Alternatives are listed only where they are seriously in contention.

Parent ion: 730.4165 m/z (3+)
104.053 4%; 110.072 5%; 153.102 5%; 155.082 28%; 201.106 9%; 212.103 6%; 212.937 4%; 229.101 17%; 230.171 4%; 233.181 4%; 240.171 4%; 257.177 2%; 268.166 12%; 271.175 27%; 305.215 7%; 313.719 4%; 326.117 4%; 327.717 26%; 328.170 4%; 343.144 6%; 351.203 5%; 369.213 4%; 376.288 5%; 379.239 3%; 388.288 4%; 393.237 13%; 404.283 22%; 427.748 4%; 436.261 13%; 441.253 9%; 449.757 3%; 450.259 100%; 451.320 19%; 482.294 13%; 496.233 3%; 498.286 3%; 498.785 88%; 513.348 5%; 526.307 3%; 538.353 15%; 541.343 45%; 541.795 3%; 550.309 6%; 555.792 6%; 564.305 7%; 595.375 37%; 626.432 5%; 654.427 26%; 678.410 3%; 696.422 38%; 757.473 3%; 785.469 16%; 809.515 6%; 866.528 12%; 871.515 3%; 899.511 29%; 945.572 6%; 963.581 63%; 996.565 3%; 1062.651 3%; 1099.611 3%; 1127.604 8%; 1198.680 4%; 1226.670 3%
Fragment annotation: 451.320 -> y1 +K(+304.21), 538.353 -> y2 +S, 595.375 -> y3 +G, 696.422 -> y4 +T, 866.528 -> y6 +GL, 963.581 -> y7 +P, 482.294 -> y7++, 1062.651 -> y8 +V, 550.309 -> y13+++, 404.283 -> b1 +(+304.21)-V, 541.343 -> b2 +H, 271.175 -> b2++, 654.427 -> b3 +L, 327.717 -> b3++, 785.469 -> b4 +M, 393.237 -> b4++, 899.511 -> b5 +N, 450.259 -> b5++, 996.565 -> b6 +P, 498.785 -> b6++, 1127.604 -> b7 +M, 564.305 -> b7++, 1226.670 -> b8 +V, 678.410 -> y4-H2O, 945.572 -> y7-H2O, 441.253 -> b5-H2O++, 555.792 -> b7-NH3++, 376.288 -> a1, 513.348 -> a2, 626.432 -> a3, 757.473 -> a4, 871.515 -> a5, 1099.611 -> a7, 1198.680 -> a8, 155.082 -> int(PG), 201.106 -> int(PM-CO), 212.103 -> int(NP), 229.101 -> int(PM), 268.166 -> int(PGL), 328.170 -> int(PMV), 343.144 -> int(MNP), 369.213 -> int(PGLT), 496.233 -> int(HLMN), 104.053 -> M immonium, 110.072 -> H immonium, 305.215 -> cleaved tag
First choice: (+304.21)-VHLMNPMVPGLTGSK(+304.21)
Chance of being right: 0.90
Other possibilities: none
Mass error: -3.7 ppm
Intensity explained: 91%
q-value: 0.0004
Taxon: Homo sapiens
Measured neutral mass: 2188.228 Da
Order taken from the database: G10-L11

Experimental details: The sample analysed here came from Homo sapiens. Thermal proteome profiling of 20 childhood B cell precursor acute lymphoblastic leukemia cell lines was used to detect functional proteoform groups from peptide melting curves and to link proteoform thermal stability to drug sensitivity. Each TMTpro 16-plex set combines eight heating temperatures (41–63 °C) of two cell lines and was deeply fractionated by HiRIEF before LC-MS/MS. Conditions of this sample: material: cells; health: childhood B cell precursor acute lymphoblastic leukemia; extract: soluble protein after heat treatment; fraction: 56. Digestion was done with trypsin. The spectra come from Q Exactive HF, and fragmentation was by HCD.